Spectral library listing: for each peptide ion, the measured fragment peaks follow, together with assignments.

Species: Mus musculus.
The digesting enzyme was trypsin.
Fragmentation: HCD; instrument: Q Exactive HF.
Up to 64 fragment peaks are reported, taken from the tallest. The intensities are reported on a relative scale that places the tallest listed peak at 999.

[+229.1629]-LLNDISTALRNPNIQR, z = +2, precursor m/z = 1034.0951
<peaks>
158.092; 59 y1-NH3+
173.150; 51
175.119; 462 y1+
176.160; 56
186.153; 43
188.160; 76
212.103; 163 internal-NP
230.170; 999 whole tag
230.176; 63
286.151; 72 y2-NH3+
303.177; 84 y2+
315.259; 326 a1+
325.187; 64 internal-PNI
343.161; 43 internal-LND
343.254; 587 b1+
416.261; 57 y3+
428.343; 52 a2+
456.338; 218 b2+
513.278; 62 y4-NH3+
546.308; 148
570.381; 124 b3+
610.329; 57 y5-NH3+
613.423; 44
617.382; 55
627.357; 242 y5+
645.377; 198
685.408; 659 b4+
691.896; 137 y12++
692.398; 243
724.373; 110 y6-NH3+
741.400; 138 y6+
780.445; 61
798.492; 88 b5+
808.440; 208
826.971; 52
885.524; 68 b6+
921.525; 55
956.549; 93
1004.582; 100
1012.587; 48
1013.587; 61
1017.080; 47
1025.592; 55 prec-NH3++
1026.086; 335
1057.610; 65 b8+
1209.672; 44
1226.685; 48
1227.687; 94
1252.675; 53 y11-NH3+
1253.677; 82
1310.769; 45
1323.755; 57
1365.760; 67 y12-NH3+
1366.762; 133
1383.789; 48
1481.789; 45
1552.824; 42
1595.830; 65
1708.915; 67
1754.963; 49
1850.031; 50
1866.082; 49
1893.036; 71
1894.043; 96
</peaks>
Assignment confidence: 99%

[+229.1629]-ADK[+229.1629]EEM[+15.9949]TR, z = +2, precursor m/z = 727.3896
<peaks>
155.126; 102
156.124; 55
157.133; 71
158.092; 64 y1-NH3+
158.136; 210
175.119; 645 y1+
175.156; 64
184.375; 48
188.160; 57
189.939; 47
213.642; 415
213.648; 535
230.170; 999 whole tag
230.176; 143
248.181; 819
248.187; 63
259.140; 78 y2-NH3+
273.213; 169 a1+
276.167; 233 y2+
284.136; 68
301.208; 191 b1+
301.421; 104
301.431; 248
302.092; 49
331.172; 64
350.195; 98
359.204; 325 y3-CH4SO+
393.089; 50
396.580; 48
408.243; 49
410.031; 54
414.157; 71
416.234; 368 b2+
429.732; 50
487.308; 46
487.778; 90
488.247; 203 y4-CH4SO+
500.412; 47
598.739; 51
652.373; 90
665.375; 74
695.391; 550 prec-CH4SO++
707.531; 46
817.422; 49
820.430; 49
874.544; 57 a4+
902.533; 86 b4+
974.547; 194 y6-CH4SO+
1003.583; 197 a5+
1031.578; 88 b5+
1076.562; 54
1080.137; 50
1086.347; 65
1138.653; 47
1171.620; 56
1172.615; 86
1175.622; 70
1187.676; 53
1214.623; 224
1217.627; 98
1231.648; 291
1232.644; 566
1235.656; 383
1262.542; 48
</peaks>
Assignment confidence: 99%

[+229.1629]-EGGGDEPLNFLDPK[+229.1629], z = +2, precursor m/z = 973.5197
<peaks>
120.081; 22 imm. F
138.055; 405
144.066; 66
168.066; 101
173.150; 11
176.160; 43
183.149; 25 internal-PL-CO
186.076; 75
188.160; 32
204.087; 185
211.145; 12 internal-PL
230.164; 11
230.170; 533 whole tag
230.177; 64
248.181; 38
275.009; 33
275.993; 12
276.017; 25
298.176; 23
301.243; 56
301.420; 39
301.431; 50
315.202; 49
316.199; 11
317.019; 71
318.028; 11
325.187; 44 internal-PLN
329.238; 71
331.217; 49 a1+
359.212; 85 b1+
376.275; 174 y1+
386.261; 12
401.041; 12
416.233; 40 b2+
420.058; 26
433.298; 11
442.323; 48
472.327; 24
473.257; 30 b3+
473.329; 999 y2+
499.344; 23
530.278; 38 b4+
543.370; 50
573.320; 33
578.372; 13
583.286; 12
588.355; 25 y3+
607.879; 21
612.428; 12
645.305; 377 b5+
656.455; 11
700.368; 12 y10-NH3++
700.492; 27
728.430; 21
728.465; 11
746.353; 93 a6+
774.348; 182 b6+
871.400; 40 b7+
956.488; 33 a8+
984.487; 36 b8+
1070.532; 22 a9+
1098.527; 66 b9+
1245.592; 22 b10+
1473.710; 60 b12+
</peaks>
Assignment confidence: 99%

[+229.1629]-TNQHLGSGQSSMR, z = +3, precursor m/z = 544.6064
<peaks>
143.082; 27
145.061; 42 internal-GS
158.092; 144 y1-NH3+
169.061; 31
173.150; 47
174.070; 34
175.119; 355 y1+
176.160; 72
186.088; 65 internal-GQ
191.085; 35
213.395; 44
213.401; 114
218.974; 28
221.104; 65
223.155; 53
230.170; 247 whole tag
230.177; 41
247.197; 31
248.181; 129
273.119; 41 internal-SGQ
286.151; 37
287.192; 43
289.133; 73 y2-NH3+
301.424; 54
303.223; 28 a1+
306.159; 40 y2+
312.130; 28
317.202; 27
324.669; 64
331.218; 113 b1+
333.182; 154
341.695; 176
355.693; 126 b4++
368.114; 32
369.176; 29
376.165; 38 y3-NH3+
388.820; 27
393.192; 37 y3+
417.265; 64 a2+
417.302; 41
427.250; 31 b2-H2O+
445.261; 442 b2+
447.312; 73
462.287; 409
463.197; 36 y4-NH3+
472.296; 26
473.301; 66
480.223; 49 y4+
496.776; 75
516.150; 27
536.323; 27
556.293; 32 b3-NH3+
573.320; 999 b3+
601.351; 49
665.304; 75 y6+
682.384; 80 a4+
710.378; 87 b4+
728.413; 36
752.336; 88 y7+
791.347; 52 y8-H2O+
809.357; 532 y8+
904.429; 28 y9-H2O+
922.442; 224 y9+
931.498; 50
</peaks>
Assignment confidence: 90%

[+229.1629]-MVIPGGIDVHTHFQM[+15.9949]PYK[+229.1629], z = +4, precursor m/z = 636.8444
<peaks>
120.081; 226 imm. F
143.118; 51
155.082; 116 internal-PG
165.102; 33
167.082; 30
181.097; 15
193.109; 17
195.077; 17
195.088; 33
211.119; 19 internal-HT-CO
212.103; 204 internal-PGG
212.114; 16
221.103; 52 internal-HT-H2O
230.170; 428 whole tag
230.177; 21
233.128; 46
237.135; 42 internal-VH
239.114; 138 internal-HT
248.181; 83
257.140; 41 internal-HF-CO
258.120; 104
273.213; 41
276.134; 33 internal-FQ
285.135; 50 internal-HF
297.192; 70
301.429; 114
314.136; 33
318.700; 16 y3++
323.909; 16
333.215; 96 a1+
338.182; 16 internal-VHT
343.161; 19 internal-GGID
352.161; 31 internal-DVH
361.210; 574 b1+
376.276; 412 y1+
386.182; 49 internal-THF
395.182; 31
413.193; 17 internal-HFQ
422.203; 19
432.284; 189 a2+
440.214; 136 internal-PGGID
453.209; 32 internal-DVHT
459.277; 17
459.295; 42
460.279; 999 b2+
462.275; 18
481.835; 55
514.241; 19 internal-THFQ
527.376; 18
539.339; 206 y2+
545.369; 76 a3+
573.364; 673 b3+
581.295; 38
634.379; 28
719.430; 117 y4-CH4SO+
724.908; 29
727.437; 35 b5+
784.461; 132 b6+
830.462; 40
847.489; 51 y5-CH4SO+
994.556; 70 b8-H2O+
1012.570; 95 b8+
1112.641; 15
1132.619; 17
</peaks>
Assignment confidence: 99%